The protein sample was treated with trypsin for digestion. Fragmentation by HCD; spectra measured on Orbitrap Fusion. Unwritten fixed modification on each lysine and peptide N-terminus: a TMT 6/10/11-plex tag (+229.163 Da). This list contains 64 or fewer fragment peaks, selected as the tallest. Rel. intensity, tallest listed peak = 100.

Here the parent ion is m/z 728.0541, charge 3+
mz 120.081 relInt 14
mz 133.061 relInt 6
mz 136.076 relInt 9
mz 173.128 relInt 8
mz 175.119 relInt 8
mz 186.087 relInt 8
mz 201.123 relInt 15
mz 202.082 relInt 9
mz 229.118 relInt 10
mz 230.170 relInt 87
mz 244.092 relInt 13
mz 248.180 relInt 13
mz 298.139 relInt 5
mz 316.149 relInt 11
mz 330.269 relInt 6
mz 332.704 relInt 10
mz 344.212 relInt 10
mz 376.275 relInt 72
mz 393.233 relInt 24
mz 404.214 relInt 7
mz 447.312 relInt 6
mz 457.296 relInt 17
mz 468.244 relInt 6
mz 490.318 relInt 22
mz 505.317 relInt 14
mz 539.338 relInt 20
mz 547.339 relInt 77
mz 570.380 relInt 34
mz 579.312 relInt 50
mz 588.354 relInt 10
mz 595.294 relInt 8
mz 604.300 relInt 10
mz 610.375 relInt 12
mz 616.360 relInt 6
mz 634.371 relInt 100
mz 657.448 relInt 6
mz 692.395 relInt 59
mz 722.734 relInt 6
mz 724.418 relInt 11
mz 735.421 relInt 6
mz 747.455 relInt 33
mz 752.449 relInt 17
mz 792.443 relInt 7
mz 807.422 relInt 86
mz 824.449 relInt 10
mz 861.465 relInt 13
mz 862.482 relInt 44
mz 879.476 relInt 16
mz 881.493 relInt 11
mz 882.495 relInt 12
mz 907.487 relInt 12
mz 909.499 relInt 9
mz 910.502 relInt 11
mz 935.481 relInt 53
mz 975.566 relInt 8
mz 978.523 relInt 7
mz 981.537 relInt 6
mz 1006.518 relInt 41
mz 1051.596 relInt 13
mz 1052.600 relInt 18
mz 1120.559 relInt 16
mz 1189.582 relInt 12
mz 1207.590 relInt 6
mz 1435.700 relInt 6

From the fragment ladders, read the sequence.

The precursor appears at m/z 728.0541 with charge 3+; its neutral mass is 2181.140 Da.

The y-ion series, read from the C-terminus, with a start of 19.018 (water plus a proton):
y1 376.275: +357.257 = K(+229.16)
y2 490.318: +114.043 = N
y3 547.339: +57.021 = G
y4 634.371: +87.032 = S
y5 747.455: +113.084 = L/I
y6 862.482: +115.027 = D
y7 975.566: +113.084 = L/I
Mass difference, last y ion to MH+: 1206.58 = a stretch that the mass alone does not identify

b fragments, read from the N-terminus, starting with one proton (1.007):
b1 393.233: +392.226 = Y with the terminal +229.16
b2 579.312: +186.079 = W
b3 692.395: +113.083 = L/I
b4 807.422: +115.027 = D
b5 935.481: +128.059 = Q
b6 1006.518: +71.037 = A
b7 1120.559: +114.041 = N
b8 1207.590: +87.031 = S
b10 1435.700: +228.110 = a gap that could be D + L/I, or E + V, or M + P

The spectrum is assigned to YWLDQANSLDLSGNK, calculated mass 2181.147 Da. The ladders do not distinguish L from I.

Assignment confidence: 99%
Matched peaks:
  136.076 imm(Y)
  173.128 internal SL-CO
  186.087 internal AN
  201.123 internal SL
  202.082 internal NS
  229.118 internal LD
  230.170 tag ion
  244.092 internal DQ
  298.139 internal SLD-H2O
  316.149 internal SLD
  376.275 y1
  393.233 b1
  490.318 y2
  547.339 y3
  579.312 b2
  616.360 y4-H2O
  634.371 y4
  692.395 b3
  747.455 y5
  807.422 b4
  862.482 y6
  907.487 a5
  935.481 b5
  975.566 y7
  978.523 a6
  1006.518 b6
  1120.559 b7
  1189.582 b8-H2O
  1207.590 b8
  1435.700 b10